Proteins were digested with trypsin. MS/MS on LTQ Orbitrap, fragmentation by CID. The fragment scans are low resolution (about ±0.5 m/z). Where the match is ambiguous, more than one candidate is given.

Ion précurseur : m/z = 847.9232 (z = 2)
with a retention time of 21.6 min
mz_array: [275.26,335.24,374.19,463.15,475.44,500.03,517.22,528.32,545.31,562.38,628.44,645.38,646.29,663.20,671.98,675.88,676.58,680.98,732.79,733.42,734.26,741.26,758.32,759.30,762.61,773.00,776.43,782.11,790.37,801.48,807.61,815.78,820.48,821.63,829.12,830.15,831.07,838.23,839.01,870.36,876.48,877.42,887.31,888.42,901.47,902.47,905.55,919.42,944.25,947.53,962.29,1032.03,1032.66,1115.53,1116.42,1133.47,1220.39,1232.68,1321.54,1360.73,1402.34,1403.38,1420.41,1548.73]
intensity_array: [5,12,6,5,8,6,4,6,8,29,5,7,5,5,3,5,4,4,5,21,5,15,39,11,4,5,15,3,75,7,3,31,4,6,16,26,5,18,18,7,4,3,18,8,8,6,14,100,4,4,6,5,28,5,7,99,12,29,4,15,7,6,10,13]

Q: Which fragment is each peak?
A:
275.26,y2
374.19,y3
475.44,y4
676.58,y6
733.42,y7
790.37,y8
919.42,y9
1032.66,y10
1232.68,y12
1360.73,y13
680.98,y13²⁺
762.61,y14²⁺
335.24,b3
463.15,b4
663.20,b6
776.43,b7
905.55,b8
962.29,b9
1220.39,b12
1321.54,b13
1548.73,b15
901.47,y9-H2O
645.38,b6-H2O
758.32,b7-H2O
887.31,b8-H2O
562.38,y5 or b5
1133.47,y11 or b11
734.26,y7 M+1

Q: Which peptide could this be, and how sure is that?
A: NGYQVTIEGGNSTVQK
ID confidence: 99%

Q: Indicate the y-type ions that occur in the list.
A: y2, y3, y4, y6, y7, y8, y9, y10, y12, y13 and y14.

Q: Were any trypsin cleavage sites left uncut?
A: No site was missed.

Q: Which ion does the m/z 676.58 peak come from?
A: Assignment for m/z 676.58: y6, i.e. the last 6 residues (NSTVQK), charge 1+.

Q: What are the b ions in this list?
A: b3, b4, b6, b7, b8, b9, b12, b13 and b15.